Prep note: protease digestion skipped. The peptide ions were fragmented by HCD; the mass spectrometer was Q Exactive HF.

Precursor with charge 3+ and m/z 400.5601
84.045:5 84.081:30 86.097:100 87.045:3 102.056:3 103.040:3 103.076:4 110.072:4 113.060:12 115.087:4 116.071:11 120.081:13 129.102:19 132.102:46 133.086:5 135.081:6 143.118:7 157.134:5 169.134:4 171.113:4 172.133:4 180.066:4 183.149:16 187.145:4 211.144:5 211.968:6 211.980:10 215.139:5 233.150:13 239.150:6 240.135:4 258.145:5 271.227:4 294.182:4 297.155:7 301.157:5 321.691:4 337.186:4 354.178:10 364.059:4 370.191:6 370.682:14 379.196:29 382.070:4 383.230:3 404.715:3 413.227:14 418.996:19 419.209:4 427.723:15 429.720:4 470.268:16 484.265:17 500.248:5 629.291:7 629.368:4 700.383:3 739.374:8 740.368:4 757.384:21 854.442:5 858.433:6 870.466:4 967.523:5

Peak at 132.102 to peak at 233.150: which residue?
For a gap of 101.048, the match is threonine (T), with residue mass 101.048.

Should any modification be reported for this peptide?
The answer is no.

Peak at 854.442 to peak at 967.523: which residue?
With a residue mass of 113.084, leucine or isoleucine (L/I) matches the gap of 113.081.

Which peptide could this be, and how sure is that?
KEDRIDPLTL
Certainty: very high

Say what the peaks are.
86.10 imm(L/I), 132.10 y_1, 84.08 imm(K-NH3), 379.20 b_6++, 757.38 b_6, 484.27 b_8++, 183.15 int PL-CO, 427.72 b_7++, 370.68 b_6-NH3++, 233.15 y_2, 739.37 b_6-H2O, 370.19 b_6-H2O++, 500.25 int DRID, 215.14 y_2-H2O, 854.44 b_7, 84.05 imm(E-H2O), 211.14 int PL, 258.15 b_2, 967.52 b_8, 240.14 b_2-H2O, 419.21 b_7-NH3++, 102.06 imm(E)